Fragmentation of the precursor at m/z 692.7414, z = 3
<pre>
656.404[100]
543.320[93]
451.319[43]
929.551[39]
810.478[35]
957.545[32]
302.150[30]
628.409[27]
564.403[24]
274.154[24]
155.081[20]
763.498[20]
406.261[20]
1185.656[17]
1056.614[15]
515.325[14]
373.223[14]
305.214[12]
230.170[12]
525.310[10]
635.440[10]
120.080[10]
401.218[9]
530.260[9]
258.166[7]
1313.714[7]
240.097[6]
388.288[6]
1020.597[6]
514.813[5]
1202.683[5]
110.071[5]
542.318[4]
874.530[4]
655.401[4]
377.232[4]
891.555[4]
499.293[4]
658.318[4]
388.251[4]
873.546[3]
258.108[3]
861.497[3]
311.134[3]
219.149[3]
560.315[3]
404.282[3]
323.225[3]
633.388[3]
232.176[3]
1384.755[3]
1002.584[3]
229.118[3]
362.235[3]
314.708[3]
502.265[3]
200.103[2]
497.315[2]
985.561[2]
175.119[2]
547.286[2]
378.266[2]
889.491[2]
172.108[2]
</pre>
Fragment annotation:
  451.319 y1
  564.403 y2
  635.440 y3
  763.498 y5
  891.555 y6
  1020.597 y7
  406.261 b1
  543.320 b2
  656.404 b3
  377.232 b4^2
  810.478 b5
  957.545 b6
  1056.614 b7
  1185.656 b8
  1313.714 b9
  1384.755 b10
  874.530 y6-17
  1002.584 y7-18
  525.310 b2-18
  378.266 a1
  515.325 a2
  628.409 a3
  929.551 a6
  155.081 internal PG
  172.108 internal QA-28
  200.103 internal QA
  229.118 internal VE
  240.097 internal EQ-18
  258.108 internal EQ
  302.150 internal PGF
  401.218 internal PGFV
  530.260 internal PGFVE
  658.318 internal PGFVEQ
  110.071 immonium H
  120.080 immonium F
  305.214 whole tag
Likeliest peptide: (tmtpro)-THLPGFVEQAGALK(tmtpro), probability 99%
Molecular formula: C83[13C]14H156N20[15N]4O25
Calculated monoisotopic mass: 2075.2025 Da
Precursor error: -0.0 ppm
Matched intensity: 83%
Bond coverage: 13 of 13
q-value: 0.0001
Organism: Mus musculus
Observed mass: 2075.202 Da
Stretches of unproven order: none

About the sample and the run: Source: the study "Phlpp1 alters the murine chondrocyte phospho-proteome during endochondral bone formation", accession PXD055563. The biological material was derived from Mus musculus. Conditions of this sample: material: chondrocytes; extract: total protein (unenriched); fraction: 12. Digestion of the proteins employed trypsin. Which instrument? Orbitrap Fusion Lumos.